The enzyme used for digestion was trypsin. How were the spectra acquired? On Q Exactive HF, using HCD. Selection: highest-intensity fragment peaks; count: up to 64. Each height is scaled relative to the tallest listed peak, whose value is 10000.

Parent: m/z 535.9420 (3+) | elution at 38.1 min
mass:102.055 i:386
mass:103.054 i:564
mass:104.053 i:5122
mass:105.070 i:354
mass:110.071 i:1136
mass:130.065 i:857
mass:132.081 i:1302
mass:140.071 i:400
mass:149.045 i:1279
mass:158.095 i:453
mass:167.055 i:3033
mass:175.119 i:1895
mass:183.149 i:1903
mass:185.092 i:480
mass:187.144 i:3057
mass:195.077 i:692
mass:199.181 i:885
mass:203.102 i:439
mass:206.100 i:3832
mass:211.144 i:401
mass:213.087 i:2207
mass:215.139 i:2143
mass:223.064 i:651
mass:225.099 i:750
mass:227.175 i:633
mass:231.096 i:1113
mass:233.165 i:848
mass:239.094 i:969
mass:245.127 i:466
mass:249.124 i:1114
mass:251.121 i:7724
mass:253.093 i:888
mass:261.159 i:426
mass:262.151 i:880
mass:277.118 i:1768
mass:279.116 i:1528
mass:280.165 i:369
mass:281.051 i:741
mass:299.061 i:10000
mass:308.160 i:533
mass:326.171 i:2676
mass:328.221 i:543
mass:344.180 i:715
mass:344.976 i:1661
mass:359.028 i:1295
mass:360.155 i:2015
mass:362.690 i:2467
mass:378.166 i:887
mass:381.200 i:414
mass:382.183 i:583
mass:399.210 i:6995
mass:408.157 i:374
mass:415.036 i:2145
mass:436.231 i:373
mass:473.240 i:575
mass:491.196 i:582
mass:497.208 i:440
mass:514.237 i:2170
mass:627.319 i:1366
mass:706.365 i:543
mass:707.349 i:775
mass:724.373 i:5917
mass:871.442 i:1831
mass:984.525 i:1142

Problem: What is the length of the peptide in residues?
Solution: 13 residues.

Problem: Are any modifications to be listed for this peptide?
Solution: No, none to report.

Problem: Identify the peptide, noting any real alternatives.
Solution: {"MFETILFPIDHSR": "99%"}

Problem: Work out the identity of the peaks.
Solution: y(1) 175.119; y(2) 262.151; y(3) 399.210; y(4) 514.237; y(5) 627.319; y(6) 724.373; y(6)++ 362.690; y(7) 871.442; y(8) 984.525; b(2) 279.116; b(3) 408.157; y(1)-NH3 158.095; y(2)-NH3 245.127; y(3)-H2O 381.200; y(3)-NH3 382.183; y(4)-NH3 497.208; y(6)-H2O 706.365; y(6)-NH3 707.349; b(4)-H2O 491.196; a(2) 251.121; int(PI-CO) 183.149; int(TI-CO) 187.144; int(IL-CO) 199.181; int(ET-CO) 203.102; int(PI) 211.144; int(ET-H2O) 213.087; int(TI) 215.139; int(HS) 225.099; int(IL) 227.175; int(ET) 231.096; int(LF-CO) 233.165; int(FE-CO) 249.124; int(DH) 253.093; int(LF) 261.159; int(FE) 277.118; int(PID) 326.171; int(TIL) 328.221; int(ETI) 344.180; int(FET-H2O) 360.155; int(FET) 378.166; int(FPID) 473.240; Imm-E 102.055; Imm-M 104.053; Imm-H 110.071

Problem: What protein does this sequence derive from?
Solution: UspA domain-containing protein (MAE_43685, B3DFA2), residues 1 to 13.